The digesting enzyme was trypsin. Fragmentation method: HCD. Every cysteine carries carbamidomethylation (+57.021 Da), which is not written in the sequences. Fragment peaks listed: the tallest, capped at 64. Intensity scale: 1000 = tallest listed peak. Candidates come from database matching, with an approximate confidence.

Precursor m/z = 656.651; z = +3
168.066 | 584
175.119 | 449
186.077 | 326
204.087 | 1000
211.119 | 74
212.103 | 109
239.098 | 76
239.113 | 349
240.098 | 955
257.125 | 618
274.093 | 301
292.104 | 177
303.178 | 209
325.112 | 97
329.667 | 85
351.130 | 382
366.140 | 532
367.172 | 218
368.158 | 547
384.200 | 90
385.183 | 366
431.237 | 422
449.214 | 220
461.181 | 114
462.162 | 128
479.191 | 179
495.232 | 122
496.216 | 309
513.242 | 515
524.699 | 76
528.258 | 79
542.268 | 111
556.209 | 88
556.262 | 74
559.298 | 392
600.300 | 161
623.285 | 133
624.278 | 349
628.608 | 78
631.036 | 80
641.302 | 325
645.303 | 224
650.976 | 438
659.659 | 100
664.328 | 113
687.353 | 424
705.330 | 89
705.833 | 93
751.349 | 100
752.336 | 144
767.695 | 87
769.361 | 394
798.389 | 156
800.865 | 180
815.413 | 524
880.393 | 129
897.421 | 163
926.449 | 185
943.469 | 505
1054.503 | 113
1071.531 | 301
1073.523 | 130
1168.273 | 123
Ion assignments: 240.098 (b2-NH3); 257.125 (b2); 368.158 (b3-NH3); 815.413 (y6); 513.242 (b4); 943.469 (y7); 175.119 (y1); 650.976 (prec-NH3+++); 687.353 (y5); 431.237 (y3); 769.361 (b6); 559.298 (y4); 385.183 (b3); 624.278 (b5-NH3); 239.113 (b2-H2O); 641.302 (b5); 496.216 (b4-NH3); 1071.531 (y8); 367.172 (b3-H2O); 303.178 (y2); 926.449 (y7-NH3); 897.421 (b7); 600.300 (y9++); 798.389 (y6-NH3); 752.336 (b6-NH3); 623.285 (b5-H2O); 880.393 (b7-NH3); 495.232 (b4-H2O); 1054.503 (y8-NH3); 664.328 (y10++); 542.268 (y4-NH3); 751.349 (b6-H2O)
Proposed peptides:
#1 QQQQQQQQQQQQQQR | 99%
Modified residues: none | Formula: C76H126N32O30 | Calculated monoisotopic mass: 1966.9318 Da | Cleavages seen: 13 of 14 | Neutral mass: 1966.931 Da